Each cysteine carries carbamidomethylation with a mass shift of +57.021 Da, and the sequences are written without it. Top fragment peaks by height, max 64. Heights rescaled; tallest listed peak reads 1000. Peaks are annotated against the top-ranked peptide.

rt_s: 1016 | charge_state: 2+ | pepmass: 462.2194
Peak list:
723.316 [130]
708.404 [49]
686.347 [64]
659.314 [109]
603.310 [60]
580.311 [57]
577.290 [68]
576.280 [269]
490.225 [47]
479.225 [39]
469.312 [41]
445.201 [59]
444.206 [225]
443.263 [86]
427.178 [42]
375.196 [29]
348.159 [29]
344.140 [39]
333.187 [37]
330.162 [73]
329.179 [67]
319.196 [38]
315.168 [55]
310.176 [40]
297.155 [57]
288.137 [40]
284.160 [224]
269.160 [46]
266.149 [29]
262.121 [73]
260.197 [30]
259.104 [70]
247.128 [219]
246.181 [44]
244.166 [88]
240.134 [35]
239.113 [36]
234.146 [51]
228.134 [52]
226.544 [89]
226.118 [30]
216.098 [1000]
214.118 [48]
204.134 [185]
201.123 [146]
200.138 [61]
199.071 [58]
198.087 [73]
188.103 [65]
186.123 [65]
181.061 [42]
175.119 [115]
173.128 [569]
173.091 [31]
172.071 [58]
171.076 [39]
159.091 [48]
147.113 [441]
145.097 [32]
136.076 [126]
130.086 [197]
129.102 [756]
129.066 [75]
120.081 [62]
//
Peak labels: 147.113: y1 +K, 319.196: y3 +TA, 479.225: y4 +C, 576.280: y5 +P, 723.316: y6 +M[+15.9949], 201.123: b2 +SI, 348.159: b3 +M[+15.9949], 129.102: y1-H2O, 130.086: y1-NH3, 200.138: y2-H2O, 659.314: y6-CH4SO, 284.160: b3-CH4SO, 173.128: a2
Interpretation: SIM[+15.9949]PCTAK
Probability correct: 0.99
Close rivals: none found
Modifications: oxidation on M3
Chemical formula: C37H66N10O13S2
Precursor mass error: -1.1 ppm
Intensity explained: 41%
Bond coverage: 5 of 7
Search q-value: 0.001
Measured neutral mass: 922.424 Da

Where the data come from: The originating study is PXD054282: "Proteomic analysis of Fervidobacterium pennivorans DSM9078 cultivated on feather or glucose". Sampled organism(s): Fervidobacterium pennivorans DSM 9078. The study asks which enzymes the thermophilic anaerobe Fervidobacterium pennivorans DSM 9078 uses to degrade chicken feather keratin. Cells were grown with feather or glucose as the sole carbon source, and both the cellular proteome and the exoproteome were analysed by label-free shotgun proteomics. The sample: strain: DSM 9078; genome: CP003260. Enzyme used for proteolysis: trypsin. The instrument used was Orbitrap Exploris 480.